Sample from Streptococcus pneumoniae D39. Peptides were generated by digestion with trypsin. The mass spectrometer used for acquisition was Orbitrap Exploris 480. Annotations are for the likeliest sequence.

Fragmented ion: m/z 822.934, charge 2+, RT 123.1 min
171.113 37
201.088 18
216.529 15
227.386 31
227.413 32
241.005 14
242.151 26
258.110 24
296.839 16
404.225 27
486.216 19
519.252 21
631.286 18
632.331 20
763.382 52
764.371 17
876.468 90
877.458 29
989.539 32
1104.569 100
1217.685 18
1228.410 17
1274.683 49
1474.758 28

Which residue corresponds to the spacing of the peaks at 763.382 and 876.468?
The interval measures 113.086 and matches leucine or isoleucine (L/I), residue mass 113.084.

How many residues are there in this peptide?
It contains 16 residues.

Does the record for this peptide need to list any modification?
No reportable modification.

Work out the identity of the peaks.
b2 (171.113) | int. AE (201.088) | b3 (242.151) | int. AEG (258.110) | y4 (404.225) | y5 (519.252) | y6 (632.331) | y7 (763.382) | y8 (876.468) | y9 (989.539) | y10 (1104.569) | y12 (1274.683) | y14 (1474.758)

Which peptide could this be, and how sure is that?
{"AVAEGIDILMIDTAGR": "99%"}

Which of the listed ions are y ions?
y4, y5, y6, y7, y8, y9, y10, y12 and y14.